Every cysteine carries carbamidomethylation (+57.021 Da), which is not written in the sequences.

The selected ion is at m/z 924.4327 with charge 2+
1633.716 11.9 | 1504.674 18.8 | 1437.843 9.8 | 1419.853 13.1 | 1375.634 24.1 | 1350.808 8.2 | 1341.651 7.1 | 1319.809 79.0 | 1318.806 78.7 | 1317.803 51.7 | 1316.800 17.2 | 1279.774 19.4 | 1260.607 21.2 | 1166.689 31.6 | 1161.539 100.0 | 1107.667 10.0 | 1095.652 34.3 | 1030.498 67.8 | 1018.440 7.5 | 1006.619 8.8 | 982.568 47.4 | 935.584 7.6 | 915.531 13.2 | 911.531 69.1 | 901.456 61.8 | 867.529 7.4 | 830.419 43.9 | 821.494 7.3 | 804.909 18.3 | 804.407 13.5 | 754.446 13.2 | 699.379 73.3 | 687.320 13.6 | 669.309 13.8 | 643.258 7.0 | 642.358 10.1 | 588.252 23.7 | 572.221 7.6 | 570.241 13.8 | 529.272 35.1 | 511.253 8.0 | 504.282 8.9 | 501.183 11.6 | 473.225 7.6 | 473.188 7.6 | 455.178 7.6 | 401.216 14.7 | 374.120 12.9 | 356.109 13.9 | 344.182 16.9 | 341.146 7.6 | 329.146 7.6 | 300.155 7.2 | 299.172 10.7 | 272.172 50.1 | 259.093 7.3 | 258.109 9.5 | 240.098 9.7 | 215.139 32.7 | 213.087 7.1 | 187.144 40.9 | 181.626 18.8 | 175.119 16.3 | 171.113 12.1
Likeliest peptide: TLEEDVMEAMGIQEPR
Certainty: almost certain
Lower-ranked matches: none
Modified residues: none; Elemental formula: C76H126N20O29S2; Theoretical neutral mass: 1846.8441 Da; Precursor error: +3.6 ppm; Intensity explained: 55%; Backbone bonds with an ion: 14 of 15; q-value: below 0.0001; Protein match: Large ribosomal subunit protein uL24m (Mrpl24, G3HG71); Location: 193-208; Neutral mass: 1846.851 Da; Residues whose order the peaks leave open: T1-L2
Labelled peaks: {"175.119": "y1", "272.172": "y2", "401.216": "y3", "529.272": "y4", "642.358": "y5", "699.379": "y6", "830.419": "y7", "901.456": "y8", "1030.498": "y9", "1161.539": "y10", "1260.607": "y11", "1375.634": "y12", "1504.674": "y13", "1633.716": "y14", "215.139": "b2", "344.182": "b3", "473.225": "b4", "588.252": "b5", "687.320": "b6", "1018.440": "b9", "570.241": "b5-H2O", "669.309": "b6-H2O", "187.144": "a2", "171.113": "int. GI", "240.098": "int. QE-H2O", "258.109": "int. QE", "259.093": "int. EE", "299.172": "int. GIQ", "356.109": "int. EED-H2O", "374.120": "int. EED", "473.188": "int. EEDV"}

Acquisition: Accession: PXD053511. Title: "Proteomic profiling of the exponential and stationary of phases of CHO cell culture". The biological material was derived from Cricetulus griseus. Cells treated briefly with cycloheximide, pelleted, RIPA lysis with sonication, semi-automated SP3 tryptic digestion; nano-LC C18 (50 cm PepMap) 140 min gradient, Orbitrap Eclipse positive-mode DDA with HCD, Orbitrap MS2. Sample conditions: strain: CHO-K1GS (non-antibody producing); material: cell pellet; medium: CD FortiCHO with 4 mM L-glutamine; treatment: cycloheximide before harvest; dose: 100 µg/ml for 5 min; time: 96 h (exponential phase). The enzyme used for digestion was trypsin. The peptide ions were fragmented by HCD; the mass spectrometer was Orbitrap Eclipse.